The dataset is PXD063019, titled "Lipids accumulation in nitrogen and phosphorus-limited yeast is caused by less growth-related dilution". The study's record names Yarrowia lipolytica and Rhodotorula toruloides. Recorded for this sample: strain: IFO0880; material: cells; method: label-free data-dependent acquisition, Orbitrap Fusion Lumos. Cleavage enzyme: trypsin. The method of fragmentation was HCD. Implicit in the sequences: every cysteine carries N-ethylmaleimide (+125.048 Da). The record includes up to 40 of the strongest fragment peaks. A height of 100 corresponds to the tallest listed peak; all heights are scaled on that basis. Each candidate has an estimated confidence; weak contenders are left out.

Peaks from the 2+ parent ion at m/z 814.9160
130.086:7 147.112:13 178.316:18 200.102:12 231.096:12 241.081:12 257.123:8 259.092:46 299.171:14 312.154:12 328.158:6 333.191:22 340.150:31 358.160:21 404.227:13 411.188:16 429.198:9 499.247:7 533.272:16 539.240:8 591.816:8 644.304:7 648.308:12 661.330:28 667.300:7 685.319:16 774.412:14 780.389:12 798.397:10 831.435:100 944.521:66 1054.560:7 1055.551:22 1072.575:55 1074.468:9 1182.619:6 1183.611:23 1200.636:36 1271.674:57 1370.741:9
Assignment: EEVAQQLGIQEAWK (high, 99%)
Mods: none; Formula: C72H113N19O24; Mass error: -1.9 ppm; Explained intensity: 92%
Peak assignments: 831.44 [y7] | 944.52 [y8] | 1271.67 [y11] | 1072.58 [y9] | 259.09 [b2] | 1200.64 [y10] | 340.15 [b3-H2O] | 661.33 [y5] | 1183.61 [y10-NH3] | 1055.55 [y9-NH3] | 333.19 [y2] | 358.16 [b3] | 533.27 [y4] | 685.32 [b6] | 411.19 [b4-H2O] | 299.17 [VAQ internal] | 774.41 [y6] | 147.11 [y1] | 404.23 [y3] | 241.08 [b2-H2O] | 780.39 [b7-H2O] | 231.10 [a2] | 200.10 [AQ internal] | 798.40 [b7] | 429.20 [b4] | 1370.74 [y12] | 539.24 [b5-H2O] | 591.82 [y10-H2O++] | 257.12 [QQ internal] | 667.30 [b6-H2O] | 130.09 [y1-NH3] | 1054.56 [y9-H2O] | 644.30 [y5-NH3] | 1182.62 [y10-H2O]